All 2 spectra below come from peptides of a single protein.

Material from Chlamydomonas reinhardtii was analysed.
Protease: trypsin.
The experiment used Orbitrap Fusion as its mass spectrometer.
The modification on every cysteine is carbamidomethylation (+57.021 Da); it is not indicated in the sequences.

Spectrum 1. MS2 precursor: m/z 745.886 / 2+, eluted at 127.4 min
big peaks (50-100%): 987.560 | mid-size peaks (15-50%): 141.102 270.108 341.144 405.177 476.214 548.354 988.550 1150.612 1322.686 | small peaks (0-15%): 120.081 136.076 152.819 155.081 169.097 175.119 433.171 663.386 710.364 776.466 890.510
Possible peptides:
#1 APGDYPNIDLLFR (confidence 99%)
Annotated peaks: 175.119: y1 | 548.354: y4 | 663.386: y5 | 776.466: y6 | 890.510: y7 | 987.560: y8 | 1150.612: y9 | 1322.686: y11 | 710.364: y12++ | 169.097: b2 | 341.144: b4 | 141.102: a2 | 155.081: PG internal | 270.108: PGD internal | 433.171: PGDY internal | 120.081: imm F | 136.076: imm Y

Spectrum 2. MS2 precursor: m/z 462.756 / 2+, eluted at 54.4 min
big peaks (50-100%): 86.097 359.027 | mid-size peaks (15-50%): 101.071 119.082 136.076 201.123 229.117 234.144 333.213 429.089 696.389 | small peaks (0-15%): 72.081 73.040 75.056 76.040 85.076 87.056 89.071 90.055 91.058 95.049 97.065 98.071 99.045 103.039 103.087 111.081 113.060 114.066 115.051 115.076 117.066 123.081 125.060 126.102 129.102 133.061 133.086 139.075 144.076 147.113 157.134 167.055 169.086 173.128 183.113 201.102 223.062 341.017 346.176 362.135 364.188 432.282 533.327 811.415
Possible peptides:
#1 LDYTVVSK (confidence 99%)
Annotated peaks: 147.113: y1 | 234.144: y2 | 333.213: y3 | 432.282: y4 | 533.327: y5 | 696.389: y6 | 811.415: y7 | 229.117: b2 | 129.102: y1-H2O | 201.123: a2 | 364.188: a3 | 72.081: imm V | 86.097: imm L/I | 136.076: imm Y

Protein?
Uncharacterized protein (CHLRE_05g241100v5, A0A2K3DT80).

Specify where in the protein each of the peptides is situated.
LDYTVVSK (53-60), APGDYPNIDLLFR (109-121).

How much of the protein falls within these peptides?
That is 21 of 139 residues, so 15%.